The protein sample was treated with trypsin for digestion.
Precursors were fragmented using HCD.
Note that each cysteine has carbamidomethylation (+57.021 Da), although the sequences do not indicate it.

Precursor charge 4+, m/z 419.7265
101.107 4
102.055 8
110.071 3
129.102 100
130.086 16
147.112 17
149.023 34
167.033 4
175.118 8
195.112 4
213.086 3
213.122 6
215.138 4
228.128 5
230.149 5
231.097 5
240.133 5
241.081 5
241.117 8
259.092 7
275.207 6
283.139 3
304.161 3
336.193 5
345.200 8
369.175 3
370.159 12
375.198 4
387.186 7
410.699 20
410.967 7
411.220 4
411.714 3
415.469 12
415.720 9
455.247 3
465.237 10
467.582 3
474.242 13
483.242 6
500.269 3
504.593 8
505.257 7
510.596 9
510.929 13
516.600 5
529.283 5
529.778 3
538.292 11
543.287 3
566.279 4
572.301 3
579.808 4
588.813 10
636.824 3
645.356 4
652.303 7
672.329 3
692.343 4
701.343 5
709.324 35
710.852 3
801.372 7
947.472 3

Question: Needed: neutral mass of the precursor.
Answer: It is 1674.877 Da, since (m/z − 1.00728) × 4 gives that value.

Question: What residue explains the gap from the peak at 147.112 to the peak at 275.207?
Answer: The spacing of 128.095 matches lysine (K), whose residue mass is 128.095.

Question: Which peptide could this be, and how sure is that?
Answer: KEEITKEEEREKK, almost certain, 99%

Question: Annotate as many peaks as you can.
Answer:
ion	m/z
y1-H2O	129.102
y1	147.112
y1-NH3	130.086
y7^2	474.242
b12^3 M+1	510.929
p-NH3^4	415.469
b3-NH3	370.159
y8^2	538.292
y7-H2O^2	465.237
y9^2	588.813
b12^3	510.596
p-NH3^4 M+1	415.720
b2-NH3	241.117
y5^2	345.200
immonium E	102.055
b3	387.186
b4-NH3	483.242
y2	275.207
y8-H2O^2	529.283
b2-H2O	240.133
y12^3	516.600
a2	230.149
y5-H2O^2	336.193
b11^2	701.343
y10^2	645.356
a1	101.107
b11-H2O^2	692.343
y9-H2O^2	579.808
y8-NH3^2	529.778
y7	947.472
b10^2	636.824
b3-H2O	369.175
int EREK	543.287
b4	500.269